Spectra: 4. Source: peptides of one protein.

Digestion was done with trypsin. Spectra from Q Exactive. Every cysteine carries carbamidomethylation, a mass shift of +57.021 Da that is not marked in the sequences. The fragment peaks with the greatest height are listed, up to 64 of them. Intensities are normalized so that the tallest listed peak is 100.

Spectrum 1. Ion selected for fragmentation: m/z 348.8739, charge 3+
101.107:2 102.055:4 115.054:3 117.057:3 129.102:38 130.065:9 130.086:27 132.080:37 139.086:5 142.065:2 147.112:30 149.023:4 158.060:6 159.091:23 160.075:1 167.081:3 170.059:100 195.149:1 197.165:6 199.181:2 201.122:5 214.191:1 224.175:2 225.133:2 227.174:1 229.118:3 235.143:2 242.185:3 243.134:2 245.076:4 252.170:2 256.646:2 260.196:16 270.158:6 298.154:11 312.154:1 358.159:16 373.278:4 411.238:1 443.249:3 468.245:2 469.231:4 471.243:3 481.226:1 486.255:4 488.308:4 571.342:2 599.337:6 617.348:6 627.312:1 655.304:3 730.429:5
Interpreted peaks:
  147.11 y1
  260.20 y2
  373.28 y3
  488.31 y4
  617.35 y5
  730.43 y6
  129.10 y1-H2O
  130.09 y1-NH3
  242.19 y2-H2O
  599.34 y5-H2O
  298.15 b2-NH3
  411.24 b3-NH3
  655.30 b5-NH3
  358.16 IED internal
  471.24 IEDI internal
  486.26 KIED internal
  101.11 imm. K
  102.06 imm. E
  159.09 imm. W
Peptide matches:
#1 WKIEDIIK [almost certain, 99%]

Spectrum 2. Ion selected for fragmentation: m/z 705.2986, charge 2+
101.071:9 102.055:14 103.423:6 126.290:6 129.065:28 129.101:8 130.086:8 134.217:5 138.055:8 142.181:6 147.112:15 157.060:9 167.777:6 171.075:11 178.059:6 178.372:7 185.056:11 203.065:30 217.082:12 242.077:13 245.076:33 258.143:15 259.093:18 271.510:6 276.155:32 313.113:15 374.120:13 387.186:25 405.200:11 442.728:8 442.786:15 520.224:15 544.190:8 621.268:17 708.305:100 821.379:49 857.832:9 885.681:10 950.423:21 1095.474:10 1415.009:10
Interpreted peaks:
  147.11 y1
  276.16 y2
  405.20 y3
  520.22 y4
  621.27 y5
  708.31 y6
  821.38 y7
  950.42 y8
  129.07 b2
  129.10 y1-H2O
  130.09 y1-NH3
  258.14 y2-H2O
  387.19 y3-H2O
  313.11 b4-H2O
  101.07 a2
  185.06 SD-H2O internal
  203.07 SD internal
  217.08 TD internal
  245.08 DE internal
  259.09 EE internal
  374.12 DEE internal
  102.06 imm. E
Peptide matches:
#1 AGSDEELSTDEEK [almost certain, 99%]

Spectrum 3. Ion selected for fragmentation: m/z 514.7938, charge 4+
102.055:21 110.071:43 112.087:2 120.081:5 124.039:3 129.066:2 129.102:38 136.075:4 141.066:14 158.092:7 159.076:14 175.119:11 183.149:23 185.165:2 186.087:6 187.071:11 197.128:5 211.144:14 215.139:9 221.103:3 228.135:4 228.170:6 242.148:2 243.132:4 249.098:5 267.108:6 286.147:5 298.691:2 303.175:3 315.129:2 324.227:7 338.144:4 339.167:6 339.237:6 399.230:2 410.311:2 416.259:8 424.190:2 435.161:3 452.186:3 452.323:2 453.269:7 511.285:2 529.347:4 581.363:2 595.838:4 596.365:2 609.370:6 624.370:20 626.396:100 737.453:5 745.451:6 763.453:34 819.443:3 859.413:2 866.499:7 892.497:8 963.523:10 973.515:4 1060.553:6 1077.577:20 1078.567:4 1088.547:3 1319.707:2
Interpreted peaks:
  175.12 y1
  303.18 y2
  416.26 y3
  529.35 y4
  626.40 y5
  763.45 y6
  892.50 y7
  963.52 y8
  1077.58 y9
  595.84 y10++
  1319.71 y11
  187.07 b2
  511.29 b5
  624.37 b6
  737.45 b7
  866.50 b8
  158.09 y1-NH3
  286.15 y2-NH3
  399.23 y3-NH3
  609.37 y5-NH3
  1060.55 y9-NH3
  159.08 a2
  183.15 PI-CO internal
  186.09 NA internal
  211.14 PI internal
  215.14 LE-CO internal
  228.14 IN internal
  228.17 VK internal
  242.15 LQ internal
  243.13 LE internal
  249.10 EH-H2O internal
  267.11 EH internal
  315.13 NAE internal
  324.23 PIL internal
  338.14 AEH internal
  339.24 KPI internal
  452.19 NAEH internal
  452.32 KPIL internal
  453.27 PILE internal
  102.06 imm. E
  110.07 imm. H
  112.09 imm. R-NH3
Peptide matches:
#1 GEVKPILEINAEHPILQR [almost certain, 99%]

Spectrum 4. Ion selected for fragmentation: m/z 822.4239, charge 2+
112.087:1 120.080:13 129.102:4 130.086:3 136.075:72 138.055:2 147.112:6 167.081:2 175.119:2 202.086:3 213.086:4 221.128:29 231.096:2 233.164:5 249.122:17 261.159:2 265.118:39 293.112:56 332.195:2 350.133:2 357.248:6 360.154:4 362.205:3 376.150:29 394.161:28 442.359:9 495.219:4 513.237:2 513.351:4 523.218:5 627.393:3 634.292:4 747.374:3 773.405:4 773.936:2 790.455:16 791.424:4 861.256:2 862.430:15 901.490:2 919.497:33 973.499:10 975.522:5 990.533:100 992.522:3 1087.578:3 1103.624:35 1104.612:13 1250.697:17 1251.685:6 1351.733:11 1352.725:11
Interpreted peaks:
  147.11 y1
  357.25 y3
  513.35 y4
  627.39 y5
  790.46 y6
  919.50 y7
  990.53 y8
  1103.62 y9
  1250.70 y10
  1351.73 y11
  293.11 b2
  394.16 b3
  129.10 y1-H2O
  130.09 y1-NH3
  901.49 y7-H2O
  973.50 y8-NH3
  376.15 b3-H2O
  523.22 b4-H2O
  265.12 a2
  213.09 ET-H2O internal
  221.13 TF-CO internal
  231.10 ET internal
  233.16 FI-CO internal
  249.12 TF internal
  261.16 FI internal
  332.20 FIA internal
  362.21 TFI internal
  112.09 imm. R-NH3
  120.08 imm. F
  136.08 imm. Y
  1352.73 y11 isotope
Peptide matches:
#1 YETFIAEYNRPLK [almost certain, 99%]

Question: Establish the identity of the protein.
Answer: Chaperone protein HtpG (htpG, A0AA87NRT2, Treponema medium).

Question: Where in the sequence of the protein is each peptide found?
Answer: WKIEDIIK (199-206), YETFIAEYNRPLK (385-397), AGSDEELSTDEEK (498-510), GEVKPILEINAEHPILQR (575-592).

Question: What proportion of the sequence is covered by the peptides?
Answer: In residues: 52 of 637, or 8%.